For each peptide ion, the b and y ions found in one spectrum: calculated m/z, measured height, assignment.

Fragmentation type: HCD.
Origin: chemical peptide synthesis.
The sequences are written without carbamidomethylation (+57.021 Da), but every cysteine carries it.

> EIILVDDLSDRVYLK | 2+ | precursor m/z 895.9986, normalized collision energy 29
<pre>
- 147.113=36 [y1]
- 243.134=76 [b2]
- 260.197=19 [y2]
- 356.218=86 [b3]
- 423.260=5 [y3]
- 469.302=43 [b4]
- 568.370=10 [b5]
- 635.338=5 [b11++]
- 661.851=5 [y11++]
- 678.430=21 [y5]
- 718.393=38 [y12++]
- 774.935=71 [y13++]
- 793.457=10 [y6]
- 831.477=12 [y14++]
- 880.489=26 [y7]
- 993.573=26 [y8]
- 1108.600=36 [y9]
- 1223.627=100 [y10]
- 1322.695=79 [y11]
- 1368.737=12 [b12]
- 1435.779=55 [y12]
- 1531.800=19 [b13]
- 1548.863=14 [y13]
- 1644.884=14 [b14]
</pre>

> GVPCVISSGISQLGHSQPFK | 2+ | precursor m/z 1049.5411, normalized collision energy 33
<pre>
- 147.113=6 [y1]
- 294.181=4 [y2]
- 391.234=47 [y3]
- 414.181=7 [b4]
- 513.249=16 [b5]
- 606.325=21 [y5]
- 626.333=7 [b6]
- 736.878=6 [y14++]
- 743.383=15 [y6]
- 800.405=33 [y7]
- 842.954=6 [y16++]
- 913.489=9 [y8]
- 971.496=100 [y18++]
- 1041.548=5 [y9]
- 1128.580=40 [y10]
- 1298.685=29 [y12]
- 1385.717=28 [y13]
- 1472.749=55 [y14]
- 1585.833=30 [y15]
</pre>

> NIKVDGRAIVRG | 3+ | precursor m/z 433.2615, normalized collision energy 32
<pre>
- 228.134=2 [b2]
- 331.209=1 [y3]
- 336.219=2 [y6++]
- 364.730=53 [y7++]
- 422.243=9 [y8++]
- 444.293=1 [y4]
- 471.778=32 [y9++]
- 515.330=4 [y5]
- 535.825=100 [y10++]
- 570.325=4 [b5]
- 592.367=11 [y11++]
</pre>

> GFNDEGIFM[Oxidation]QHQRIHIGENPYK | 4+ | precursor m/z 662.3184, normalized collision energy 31
<pre>
- 147.113=24 [y1]
- 205.097=52 [b2]
- 310.176=6 [y2]
- 319.140=3 [b3]
- 407.229=26 [y3]
- 434.167=5 [b4]
- 479.243=3 [y8++]
- 521.272=12 [y4]
- 589.630=5 [y14+++]
- 613.836=6 [y10++]
- 638.653=59 [y15+++]
- 676.348=13 [y16+++]
- 677.865=21 [y11++]
- 695.355=100 [y17+++]
- 707.336=31 [y6]
- 738.369=37 [y18+++]
- 746.394=31 [y12++]
- 776.711=47 [y19+++]
- 810.424=29 [y13++]
- 814.725=43 [y20+++]
- 820.420=20 [y7]
- 883.941=26 [y14++]
- 957.479=87 [y8]
- 1042.528=34 [y17++]
- 1070.563=5 [y9]
- 1107.050=5 [y18++]
</pre>

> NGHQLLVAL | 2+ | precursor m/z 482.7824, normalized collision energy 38
<pre>
- 132.102=81 [y1]
- 203.139=57 [y2]
- 219.098=1 [b4++]
- 275.640=4 [b5++]
- 309.131=35 [b3]
- 332.182=2 [b6++]
- 437.189=67 [b4]
- 550.273=100 [b5]
- 663.357=63 [b6]
- 762.426=12 [b7]
</pre>

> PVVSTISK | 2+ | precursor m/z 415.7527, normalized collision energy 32
<pre>
- 147.113=26 [y1]
- 197.128=75 [b2]
- 234.145=58 [y2]
- 296.197=13 [b3]
- 347.229=17 [y3]
- 383.229=15 [b4]
- 448.277=15 [y4]
- 484.277=4 [b5]
- 535.309=40 [y5]
- 634.377=100 [y6]
- 733.445=41 [y7]
</pre>

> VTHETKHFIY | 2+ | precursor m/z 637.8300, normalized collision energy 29
<pre>
- 182.081=9 [y1]
- 201.123=11 [b2]
- 295.165=24 [y2]
- 338.182=20 [b3]
- 417.217=7 [b7++]
- 442.234=3 [y3]
- 467.225=16 [b4]
- 490.751=63 [b8++]
- 537.772=88 [y8++]
- 547.293=100 [b9++]
- 568.273=7 [b5]
- 579.293=13 [y4]
- 588.296=37 [y9++]
- 696.367=5 [b6]
- 707.388=5 [y5]
- 808.435=13 [y6]
- 833.426=2 [b7]
- 937.478=17 [y7]
- 980.495=14 [b8]
- 1074.537=11 [y8]
- 1093.579=1 [b9]
</pre>

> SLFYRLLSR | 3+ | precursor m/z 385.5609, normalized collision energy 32
<pre>
- 175.119=13 [y1]
- 201.123=6 [b2]
- 262.151=4 [y2]
- 322.714=3 [y5++]
- 375.235=5 [y3]
- 404.245=20 [y6++]
- 477.780=100 [y7++]
- 488.319=12 [y4]
- 534.322=8 [y8++]
- 780.440=2 [b6]
</pre>

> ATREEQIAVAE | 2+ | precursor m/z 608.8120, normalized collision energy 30
<pre>
- 148.060=43 [y1]
- 173.092=2 [b2]
- 219.098=93 [y2]
- 318.166=9 [y3]
- 329.193=2 [b3]
- 358.172=13 [b6++]
- 389.203=4 [y4]
- 414.714=37 [b7++]
- 450.233=50 [b8++]
- 499.767=8 [b9++]
- 587.278=5 [b5]
- 715.337=29 [b6]
- 828.421=30 [b7]
- 899.458=100 [b8]
- 998.527=72 [b9]
- 1069.564=12 [b10]
</pre>

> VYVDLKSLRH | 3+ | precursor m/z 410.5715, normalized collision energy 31
<pre>
- 156.077=100 [y1]
- 256.651=2 [y4++]
- 263.139=35 [b2]
- 312.178=8 [y2]
- 320.698=18 [y5++]
- 377.240=50 [y6++]
- 425.262=14 [y3]
- 434.754=54 [y7++]
- 484.288=74 [y8++]
- 512.294=84 [y4]
- 565.819=74 [y9++]
- 640.389=47 [y5]
- 753.473=22 [y6]
- 868.500=43 [y7]
- 967.568=2 [y8]
</pre>

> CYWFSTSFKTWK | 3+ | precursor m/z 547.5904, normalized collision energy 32
<pre>
- 147.113=48 [y1]
- 324.101=58 [b2]
- 333.192=24 [y2]
- 398.721=14 [y6++]
- 434.240=38 [y3]
- 449.245=24 [y7++]
- 492.761=34 [y8++]
- 510.181=34 [b3]
- 562.335=28 [y4]
- 566.295=59 [y9++]
- 657.249=6 [b4]
- 659.335=37 [y10++]
- 709.403=29 [y5]
- 740.867=13 [y11++]
- 796.435=52 [y6]
- 897.483=38 [y7]
- 984.515=100 [y8]
- 1131.583=43 [y9]
</pre>

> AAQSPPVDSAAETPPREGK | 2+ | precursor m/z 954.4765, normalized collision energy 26
<pre>
- 271.140=4 [b3]
- 358.172=7 [b4]
- 455.225=3 [b5]
- 651.346=3 [b7]
- 683.383=22 [y6]
- 766.373=5 [b8]
- 775.894=100 [y15++]
- 784.431=8 [y7]
- 819.410=22 [y16++]
- 883.439=6 [y17++]
- 913.474=3 [y8]
- 918.958=3 [y18++]
- 984.511=3 [y9]
- 995.479=1 [b11]
- 1055.548=2 [y10]
- 1124.522=2 [b12]
- 1142.580=11 [y11]
- 1225.570=8 [b13]
- 1257.607=6 [y12]
- 1453.728=7 [y14]
- 1550.781=15 [y15]
- 1637.813=3 [y16]
</pre>